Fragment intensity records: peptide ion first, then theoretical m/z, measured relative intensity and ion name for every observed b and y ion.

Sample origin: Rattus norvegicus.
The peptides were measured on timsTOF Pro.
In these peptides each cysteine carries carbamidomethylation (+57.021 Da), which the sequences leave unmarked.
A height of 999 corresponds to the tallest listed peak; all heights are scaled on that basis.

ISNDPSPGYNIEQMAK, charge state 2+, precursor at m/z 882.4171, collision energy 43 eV
201.123   808 b2
315.166   999 b3
349.190   436 y3
430.193   936 b4
477.249   736 y4
527.246   490 b5
606.292   445 y5
614.278   736 b6
711.331   472 b7
719.376   345 y6
768.352   663 b8
833.419   500 y7
931.416   381 b9
996.482   572 y8
1053.503   281 y9
1150.556   672 y10
1237.588   645 y11
1334.641   327 y12

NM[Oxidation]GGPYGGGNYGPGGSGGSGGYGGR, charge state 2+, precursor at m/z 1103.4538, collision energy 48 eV
452.225   555 y4
509.247   361 y5
566.268   407 y6
636.245   583 b6
693.266   555 b7
710.322   426 y8
750.288   259 b8
767.343   389 y9
807.309   796 b9
854.375   999 y10
911.397   472 y11
921.352   500 b10
968.418   287 y12
1065.471   731 y13
1084.415   518 b11
1122.492   435 y14
1141.437   166 b12
1285.556   537 y15
1295.511   435 b14
1513.641   250 y18
1570.663   444 y19

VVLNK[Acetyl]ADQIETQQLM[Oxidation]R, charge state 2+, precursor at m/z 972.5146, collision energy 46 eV
199.144   608 b2
312.228   371 b3
322.154   237 y2
426.271   557 b4
435.238   378 y3
563.297   583 y4
596.377   698 b5
667.414   301 b6
691.356   999 y5
782.441   314 b7
792.403   692 y6
910.499   327 b8
921.446   666 y7
1023.583   327 b9
1034.530   384 y8
1152.626   263 b10
1162.589   122 y9
1253.674   135 b11
1277.615   154 y10
1348.653   461 y11
1381.732   135 b12
1509.791   243 b13
1518.758   58 y12
1632.801   301 y13

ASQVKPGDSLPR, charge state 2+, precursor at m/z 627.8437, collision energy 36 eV
287.135   584 b3
472.288   436 y4
644.336   744 y6
741.389   999 y7
869.484   510 y8
968.552   138 y9

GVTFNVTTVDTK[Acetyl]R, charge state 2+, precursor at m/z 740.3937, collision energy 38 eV
258.145   217 b3
345.224   105 y2
405.213   373 b4
446.272   307 y3
519.256   187 b5
561.299   388 y4
618.325   190 b6
660.367   217 y5
719.372   190 b7
761.415   370 y6
820.420   132 b8
862.463   999 y7
961.531   175 y8
1075.574   202 y9
1222.643   178 y10
1305.668   247 b12

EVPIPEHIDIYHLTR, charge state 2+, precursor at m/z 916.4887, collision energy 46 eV
326.171   708 b3
689.373   677 y5
802.409   728 b7
802.457   187 y6
917.484   999 y7
1167.627   219 y9
1393.722   510 y11

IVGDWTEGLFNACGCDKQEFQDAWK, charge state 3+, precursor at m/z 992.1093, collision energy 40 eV
385.208   560 b4
571.287   707 b5
590.293   804 y9²⁺
756.333   81 y12²⁺
801.378   73 b7
836.348   999 y13²⁺
858.399   479 b8
923.426   179 y7
928.888   682 y15²⁺
971.483   455 b9
1002.422   487 y16²⁺
1051.484   146 y8
1087.475   520 y18²⁺
1118.552   569 b10
1151.996   471 y19²⁺
1202.520   406 y20²⁺
1294.606   227 y10
1295.560   300 y21²⁺
1381.584   512 y23²⁺
1431.118   333 y24²⁺